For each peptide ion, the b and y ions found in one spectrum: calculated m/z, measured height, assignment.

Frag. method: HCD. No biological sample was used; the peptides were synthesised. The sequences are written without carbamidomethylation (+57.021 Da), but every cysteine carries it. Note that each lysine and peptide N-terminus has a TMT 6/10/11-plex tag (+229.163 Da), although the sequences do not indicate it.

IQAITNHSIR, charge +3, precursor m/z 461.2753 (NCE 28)
175.119 13 y1
256.651 19 y4++
288.203 4 y2
313.672 8 y5++
343.254 8 b1
364.196 17 y6++
375.235 34 y3
420.738 4 y7++
471.313 30 b2
504.295 5 b7++
512.294 31 y4
520.286 2 y9++
542.350 100 b3
547.811 3 b8++
626.337 32 y5
655.434 25 b4
727.385 55 y6
756.482 10 b5
840.469 3 y7
870.525 12 b6
911.506 3 y8

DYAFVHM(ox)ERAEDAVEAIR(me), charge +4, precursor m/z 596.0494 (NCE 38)
189.135 33 y1
302.219 5 y2
345.197 13 b1
373.256 26 y3
481.750 10 b6++
502.298 53 y4
508.260 30 b2
519.588 12 y13+++
570.598 12 b12+++
572.309 9 y10++
579.298 100 b3
601.367 13 y5
636.831 19 y11++
672.404 32 y6
710.348 18 y12++
726.366 93 b4
778.878 16 y13++
787.431 8 y7
825.434 40 b5
828.412 4 y14++
855.393 14 b12++
890.912 7 b13++
987.511 4 y9

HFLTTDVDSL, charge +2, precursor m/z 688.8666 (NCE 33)
110.071 3 immonium H
132.102 10 y1
219.134 25 y2
334.161 3 y3
367.229 21 b1
415.242 4 b5++
472.756 100 b6++
514.298 27 b2
522.290 5 b7++
579.803 21 b8++
627.382 38 b3
728.429 18 b4
829.477 5 b5
944.504 42 b6
1043.572 8 b7
1158.599 10 b8

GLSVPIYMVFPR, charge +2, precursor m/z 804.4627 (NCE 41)
175.119 21 y1
272.172 37 y2
287.192 45 b1
400.276 38 b2
419.240 13 y3
487.308 96 b3
518.309 9 y4
586.376 100 b4
649.349 7 y5
683.429 7 b5
796.513 68 b6
812.412 10 y6
925.496 4 y7
959.576 37 b7
1022.549 63 y8
1090.617 17 b8
1121.618 10 y9
1189.685 5 b9
1208.650 19 y10
1321.734 7 y11

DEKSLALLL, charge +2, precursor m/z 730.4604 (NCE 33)
245.186 4 y2
345.197 4 b1
459.768 4 b4++
474.240 2 b2
516.310 17 b5++
551.829 65 b6++
608.371 100 b7++
664.913 60 b8++
1102.651 2 b6
1215.735 1 b7

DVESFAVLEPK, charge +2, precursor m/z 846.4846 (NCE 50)
345.197 100 b1
376.276 16 y1
443.284 2 y6++
444.266 19 b2
473.328 24 y2
573.308 29 b3
660.340 25 b4
807.409 12 b5
878.446 7 b6

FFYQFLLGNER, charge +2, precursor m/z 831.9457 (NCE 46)
175.119 81 y1
304.162 12 y2
351.201 2 y6++
377.239 100 b1
418.204 6 y3
475.226 19 y4
524.307 91 b2
588.310 14 y5
687.370 59 b3
701.394 10 y6
815.429 75 b4
848.462 9 y7
962.497 19 b5
976.521 5 y8
1075.581 3 b6
1139.584 5 y9
1286.653 4 y10
1488.772 2 b10

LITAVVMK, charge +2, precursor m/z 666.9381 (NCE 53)
343.254 100 b1
376.276 21 y1
456.338 32 b2
507.316 14 y2
557.386 32 b3
606.385 5 y3
628.423 19 b4
705.453 2 y4
727.492 5 b5

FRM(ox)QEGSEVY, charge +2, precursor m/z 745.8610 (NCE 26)
182.081 9 y1
281.150 9 y2
377.239 3 b1
469.242 11 b5++
497.753 2 b6++
533.340 3 b2
541.269 6 b7++
605.790 100 b8++
655.324 98 b9++
811.347 1 y7
937.476 1 b5
994.498 1 b6
1081.530 2 b7
1114.483 1 y9
1210.572 10 b8
1309.641 3 b9